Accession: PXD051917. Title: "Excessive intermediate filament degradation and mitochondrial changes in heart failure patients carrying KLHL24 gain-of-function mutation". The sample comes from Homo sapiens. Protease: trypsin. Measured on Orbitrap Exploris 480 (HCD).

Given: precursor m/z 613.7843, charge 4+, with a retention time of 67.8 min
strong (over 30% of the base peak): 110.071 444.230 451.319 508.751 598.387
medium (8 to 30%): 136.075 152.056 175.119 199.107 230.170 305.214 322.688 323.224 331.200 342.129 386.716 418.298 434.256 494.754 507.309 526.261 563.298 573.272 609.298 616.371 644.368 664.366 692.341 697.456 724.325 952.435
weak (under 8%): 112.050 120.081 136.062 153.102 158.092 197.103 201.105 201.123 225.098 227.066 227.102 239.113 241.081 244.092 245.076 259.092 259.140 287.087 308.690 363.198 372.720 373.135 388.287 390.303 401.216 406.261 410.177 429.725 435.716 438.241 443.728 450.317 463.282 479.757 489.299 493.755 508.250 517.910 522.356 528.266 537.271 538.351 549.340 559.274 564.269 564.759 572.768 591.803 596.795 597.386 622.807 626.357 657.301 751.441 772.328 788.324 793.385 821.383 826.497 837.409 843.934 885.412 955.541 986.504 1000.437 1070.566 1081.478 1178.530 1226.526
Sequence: [+304.2071]-LMDHGQSH[+15.9949]PEDIDMYSTR
Est. probability: 0.90
Alternatives: [+304.2071]-LMDHGQSHP[+15.9949]EDIDMYSTR, 0.05
Modified residues: a TMTpro tag on the N-terminus and oxidation on H8
Formula: C96[13C]7H159N27[15N]2O36S2
Calculated monoisotopic mass: 2451.1119 Da
Share of listed intensity explained: 29%
Protein: MICOS complex subunit MIC27 (APOOL, Q6UXV4)
Organism: Homo sapiens
Identified fragments for the leading candidate:
ion	m/z
imm(H)	110.071
imm(Y)	136.075
y1-17	158.092
y1	175.119
y2-17	259.140
intact tag	305.214
internal PED	342.129
y3	363.198
a1	390.303
b4(2+)	401.216
internal HGQS	410.177
b1	418.298
b5(2+)	429.725
b6(2+)	493.755
y4-18	508.250
y4	526.261
b7-18(2+)	528.266
b7(2+)	537.271
b2	549.340
y5	657.301
b3	664.366
y6	772.328
y7	885.412
b6	986.504
y8	1000.437
y10	1226.526
Another precursor seems to contribute: [+304.2071]-TTHQDEEVFK[+304.2071] [z=3] - y1 451.319, b2 507.309, y2 598.387, b3 644.368, y3 697.456, y4 826.497, y5 955.541, y6 1070.566